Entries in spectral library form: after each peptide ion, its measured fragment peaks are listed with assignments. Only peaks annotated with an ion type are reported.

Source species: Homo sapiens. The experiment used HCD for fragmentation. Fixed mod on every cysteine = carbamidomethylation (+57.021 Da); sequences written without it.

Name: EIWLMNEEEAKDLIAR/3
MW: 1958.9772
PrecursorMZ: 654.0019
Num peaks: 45
102.055 18 a1
104.053 13 immonium M
159.091 100 immonium W
175.119 21 y1
199.180 7 int LI-CO
200.140 7 int AK
201.086 6 int EA
201.123 17 int DL-CO
215.138 76 a2
216.097 5 int NE-CO
217.136 7 int LM-CO
225.123 7 b2-H2O
227.175 6 int LI
229.117 16 int DL
243.132 15 b2
244.092 7 int NE
245.131 4 int LM
246.091 7 int MN
246.155 9 y2
272.175 26 int IW-CO
300.171 14 int IW
359.238 6 y3
373.133 4 int NEE
375.130 4 int MNE
411.201 25 b3-H2O
472.324 14 y4
513.784 4 y9-H2O²⁺
522.785 6 y9²⁺
524.288 4 b4-H2O
578.302 6 y10-H2O²⁺
587.355 17 y5
635.813 5 y11-NH3²⁺
644.327 36 y11²⁺
701.338 5 y12-NH3²⁺
709.848 57 y12²⁺
715.445 12 y6
766.391 35 y13²⁺
786.480 15 y7
850.918 6 y14-NH3²⁺
859.431 18 y14²⁺
915.527 17 y8
1044.572 13 y9
1173.609 10 y10
1287.654 8 y11
1418.689 5 y12
Conf.: 99%

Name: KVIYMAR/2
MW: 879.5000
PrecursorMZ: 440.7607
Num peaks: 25
136.077 5 immonium Y
158.093 3 y1-NH3
175.120 13 y1
200.177 1 a2
210.161 3 b2-H2O
211.146 12 b2-NH3
213.160 2 int VI
228.172 5 b2
229.130 8 y2-NH3
246.157 2 y2
249.161 2 int IY-CO
277.156 6 int IY
295.113 2 int YM
323.247 2 b3-H2O
341.258 2 b3
360.173 3 y3-NH3
376.227 3 int VIY
377.200 6 y3
408.196 2 int IYM
432.249 2 precursor-NH3²⁺
523.239 3 y4-NH3
540.265 36 y4
636.321 2 y5-NH3
653.348 100 y5
752.418 51 y6
Conf.: 99%

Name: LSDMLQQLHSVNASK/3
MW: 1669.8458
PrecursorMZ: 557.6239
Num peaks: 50
110.072 4 immonium H
129.102 25 y1-H2O
130.087 13 y1-NH3
147.113 15 y1
173.129 62 a2
183.113 4 b2-H2O
201.124 45 b2
203.066 4 int SD
216.135 4 y2-H2O
217.137 4 int ML-CO
219.080 15 int DM-CO
234.145 25 y2
242.149 13 int LQ
245.131 3 int ML
247.075 24 int DM
257.126 3 int QQ
298.140 20 b3-H2O
305.182 13 y3
316.095 4 int SDM-H2O
316.150 30 b3
334.107 27 int SDM
360.159 11 int DML
370.209 9 int LQQ
419.229 20 y4
447.191 13 b4
483.264 3 y9-H2O²⁺
483.758 4 y9-NH3²⁺
492.267 4 y9²⁺
518.292 9 y5
547.292 26 y10-H2O²⁺
547.786 39 y10-NH3²⁺
605.327 42 y6
612.839 50 y11²⁺
669.843 3 y12-NH3²⁺
678.358 41 y12²⁺
724.375 8 y7-H2O
726.870 3 y13-H2O²⁺
727.358 14 y13-NH3²⁺
735.872 76 y13²⁺
742.383 59 y7
770.385 12 y14-H2O²⁺
770.883 15 y14-NH3²⁺
779.388 100 y14²⁺
816.395 3 b7
855.466 32 y8
965.507 4 y9-H2O
966.500 12 y9-NH3
983.525 37 y9
1094.558 11 y10-NH3
1111.592 17 y10
Conf.: 99%